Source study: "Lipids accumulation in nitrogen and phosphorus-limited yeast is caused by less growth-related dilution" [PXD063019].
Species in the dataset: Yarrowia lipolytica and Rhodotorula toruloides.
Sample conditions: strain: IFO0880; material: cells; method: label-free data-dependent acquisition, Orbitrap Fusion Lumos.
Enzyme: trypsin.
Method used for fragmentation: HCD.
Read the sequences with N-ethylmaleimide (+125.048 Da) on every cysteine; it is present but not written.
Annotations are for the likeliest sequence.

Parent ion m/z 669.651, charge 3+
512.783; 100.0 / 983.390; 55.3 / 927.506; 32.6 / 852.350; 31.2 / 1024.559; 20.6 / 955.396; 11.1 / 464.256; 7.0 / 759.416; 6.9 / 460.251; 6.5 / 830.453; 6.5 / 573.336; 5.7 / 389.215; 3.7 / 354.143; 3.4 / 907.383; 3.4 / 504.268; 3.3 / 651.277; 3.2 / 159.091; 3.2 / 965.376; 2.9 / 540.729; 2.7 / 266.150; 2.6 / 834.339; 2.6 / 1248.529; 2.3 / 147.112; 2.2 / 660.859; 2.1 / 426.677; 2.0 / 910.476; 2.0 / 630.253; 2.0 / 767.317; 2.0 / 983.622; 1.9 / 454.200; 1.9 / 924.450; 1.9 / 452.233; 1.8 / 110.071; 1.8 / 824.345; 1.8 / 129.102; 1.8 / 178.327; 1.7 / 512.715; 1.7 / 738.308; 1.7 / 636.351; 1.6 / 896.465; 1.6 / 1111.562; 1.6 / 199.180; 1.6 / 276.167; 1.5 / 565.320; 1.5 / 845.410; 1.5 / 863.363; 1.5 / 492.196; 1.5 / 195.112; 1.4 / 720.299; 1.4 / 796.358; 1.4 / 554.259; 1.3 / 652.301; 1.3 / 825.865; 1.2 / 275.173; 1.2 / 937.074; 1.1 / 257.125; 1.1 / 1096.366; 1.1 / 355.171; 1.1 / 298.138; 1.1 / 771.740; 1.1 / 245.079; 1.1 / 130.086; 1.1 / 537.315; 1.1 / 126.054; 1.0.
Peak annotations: 147.112: y1+ +K; 275.173: y2+ +Q; 389.215: y3+ +N; 195.112: y3++; 460.251: y4+ +A; 573.336: y5+ +L; 759.416: y6+ +W; 830.453: y7+ +A; 927.506: y8+ +P; 464.256: y8++; 1024.559: y9+ +P; 512.783: y9++; 354.143: b3+ +TDH; 651.277: b6+ +PEA; 738.308: b7+ +S; 852.350: b9+ +GG; 426.677: b9++; 983.390: b10+ +M; 492.196: b10++; 540.729: b11++ +P; 1248.529: b13+ +PA; 129.102: y1-H2O+; 130.086: y1-NH3+; 910.476: y8-NH3+; 504.268: y9-NH3++; 720.299: b7-H2O+; 834.339: b9-H2O+; 965.376: b10-H2O+; 955.396: a10+; 266.150: int(PPA); 298.138: int(PEA); 452.233: int(PPAW); 636.351: int(PPAWLA); 110.071: immonium H; 159.091: immonium W
Assignment: TDHPEASGGMPPAWLANQK
Confidence: 0.99
Matched intensity: 88%
Bond coverage: 13 of 18
Order taken from the database: T1-H3, P4-A6